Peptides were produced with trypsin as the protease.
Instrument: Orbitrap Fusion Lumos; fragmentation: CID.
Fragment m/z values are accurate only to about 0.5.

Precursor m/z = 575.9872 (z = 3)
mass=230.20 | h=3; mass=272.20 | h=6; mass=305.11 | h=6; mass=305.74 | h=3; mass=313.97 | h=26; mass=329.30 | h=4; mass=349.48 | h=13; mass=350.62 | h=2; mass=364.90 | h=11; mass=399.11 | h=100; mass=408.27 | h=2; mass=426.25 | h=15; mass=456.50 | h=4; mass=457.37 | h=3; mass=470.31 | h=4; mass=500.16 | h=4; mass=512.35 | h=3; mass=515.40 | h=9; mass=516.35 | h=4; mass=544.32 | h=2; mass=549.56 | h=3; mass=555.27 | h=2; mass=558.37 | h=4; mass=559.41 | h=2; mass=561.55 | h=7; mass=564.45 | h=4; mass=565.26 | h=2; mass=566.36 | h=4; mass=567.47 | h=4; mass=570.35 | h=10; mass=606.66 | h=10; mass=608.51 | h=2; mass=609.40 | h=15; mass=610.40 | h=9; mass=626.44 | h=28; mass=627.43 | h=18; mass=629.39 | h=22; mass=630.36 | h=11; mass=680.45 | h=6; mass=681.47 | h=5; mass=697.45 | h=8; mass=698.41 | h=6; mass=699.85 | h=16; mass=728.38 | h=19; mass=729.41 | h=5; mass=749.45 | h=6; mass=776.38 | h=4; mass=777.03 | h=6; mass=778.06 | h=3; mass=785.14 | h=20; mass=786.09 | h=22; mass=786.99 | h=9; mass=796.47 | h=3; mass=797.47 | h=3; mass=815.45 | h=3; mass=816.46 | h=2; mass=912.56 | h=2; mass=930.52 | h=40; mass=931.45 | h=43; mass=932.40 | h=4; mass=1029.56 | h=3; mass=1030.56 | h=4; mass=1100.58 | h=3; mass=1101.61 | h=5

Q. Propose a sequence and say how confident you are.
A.
1. (+229.16)-VGENVSDVAPTRPR (confidence 99%)

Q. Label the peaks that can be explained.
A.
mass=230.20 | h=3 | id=none; mass=272.20 | h=6 | id=y2; mass=305.11 | h=6 | id=none; mass=305.74 | h=3 | id=none; mass=313.97 | h=26 | id=y5++; mass=329.30 | h=4 | id=b1; mass=349.48 | h=13 | id=y6++; mass=350.62 | h=2 | id=none; mass=364.90 | h=11 | id=b5++; mass=399.11 | h=100 | id=y7++; mass=408.27 | h=2 | id=none; mass=426.25 | h=15 | id=none; mass=456.50 | h=4 | id=y8++; mass=457.37 | h=3 | id=none; mass=470.31 | h=4 | id=none; mass=500.16 | h=4 | id=none; mass=512.35 | h=3 | id=y4-NH3; mass=515.40 | h=9 | id=b3 or b8++; mass=516.35 | h=4 | id=none; mass=544.32 | h=2 | id=none; mass=549.56 | h=3 | id=y10++; mass=555.27 | h=2 | id=none; mass=558.37 | h=4 | id=none; mass=559.41 | h=2 | id=none; mass=561.55 | h=7 | id=none; mass=564.45 | h=4 | id=none; mass=565.26 | h=2 | id=none; mass=566.36 | h=4 | id=none; mass=567.47 | h=4 | id=none; mass=570.35 | h=10 | id=precursor-H2O+++; mass=606.66 | h=10 | id=y11++; mass=608.51 | h=2 | id=none; mass=609.40 | h=15 | id=y5-NH3; mass=610.40 | h=9 | id=none; mass=626.44 | h=28 | id=y5; mass=627.43 | h=18 | id=none; mass=629.39 | h=22 | id=b4; mass=630.36 | h=11 | id=b4 isotope; mass=680.45 | h=6 | id=y6-NH3; mass=681.47 | h=5 | id=none; mass=697.45 | h=8 | id=y6; mass=698.41 | h=6 | id=none; mass=699.85 | h=16 | id=y13++; mass=728.38 | h=19 | id=b5; mass=729.41 | h=5 | id=b5 isotope; mass=749.45 | h=6 | id=none; mass=776.38 | h=4 | id=none; mass=777.03 | h=6 | id=none; mass=778.06 | h=3 | id=none; mass=785.14 | h=20 | id=none; mass=786.09 | h=22 | id=none; mass=786.99 | h=9 | id=none; mass=796.47 | h=3 | id=y7; mass=797.47 | h=3 | id=b6-H2O; mass=815.45 | h=3 | id=b6; mass=816.46 | h=2 | id=none; mass=912.56 | h=2 | id=none; mass=930.52 | h=40 | id=b7; mass=931.45 | h=43 | id=none; mass=932.40 | h=4 | id=none; mass=1029.56 | h=3 | id=b8; mass=1030.56 | h=4 | id=none; mass=1100.58 | h=3 | id=b9; mass=1101.61 | h=5 | id=none

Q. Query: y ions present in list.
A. y2, y5, y6, y7, y8, y10, y11 and y13.

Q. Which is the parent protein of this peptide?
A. Gamma-tubulin complex component 6 (TUBGCP6, Q96RT7), residues 1117 to 1130.